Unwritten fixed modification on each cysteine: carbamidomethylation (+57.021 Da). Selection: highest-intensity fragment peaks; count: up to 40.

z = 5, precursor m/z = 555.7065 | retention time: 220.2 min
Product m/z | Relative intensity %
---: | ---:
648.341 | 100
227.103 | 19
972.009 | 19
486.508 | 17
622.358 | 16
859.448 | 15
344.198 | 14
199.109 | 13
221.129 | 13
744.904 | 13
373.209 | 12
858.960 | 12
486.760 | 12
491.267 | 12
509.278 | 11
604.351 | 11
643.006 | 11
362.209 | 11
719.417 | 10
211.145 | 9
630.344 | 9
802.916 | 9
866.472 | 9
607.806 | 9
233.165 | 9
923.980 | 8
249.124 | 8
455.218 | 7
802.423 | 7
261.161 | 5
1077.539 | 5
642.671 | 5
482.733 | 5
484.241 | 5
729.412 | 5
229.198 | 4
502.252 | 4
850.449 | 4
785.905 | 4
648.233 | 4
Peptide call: LFTFLPLPEIDHIMQLHVKEPEK (99%)
Mods: none
Elemental formula: C131H204N30O34S
Calculated monoisotopic mass: 2773.4877 Da
Precursor error: +3.0 ppm
Intensity explained: 77%
Cleavages seen: 14 of 22
Protein: Tyrosine--tRNA ligase, mitochondrial (Yars2, Q8BYL4)
Location: 315-337
Measured neutral mass: 2773.496 Da
Residues the ladder does not order: L1-F2, P8-E9, H12-L16, P21-K23
Annotated peaks: 199.11 internal PE-CO, 211.15 internal LP, 221.13 internal FT-CO, 227.10 internal PE, 233.17 a2, 249.12 internal FT, 261.16 b2, 344.20 b3-H2O, 362.21 b3, 373.21 y3, 455.22 internal PEID, 484.24 y4-H2O, 491.27 b4-H2O, 502.25 y4, 509.28 b4, 604.35 b5-H2O, 622.36 b5, 630.34 y5, 648.34 y16(3+), 719.42 b6, 729.41 y6, 744.90 y12(2+), 802.42 y13(2+), 850.45 y14-NH3(2+), 858.96 y14(2+), 866.47 y7, 972.01 y16(2+)

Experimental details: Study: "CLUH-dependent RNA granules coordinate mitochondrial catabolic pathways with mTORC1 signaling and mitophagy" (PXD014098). Source species: Mus musculus. The proteins had been digested by trypsin. The mass spectrometer used was Q Exactive, with HCD as the fragmentation method.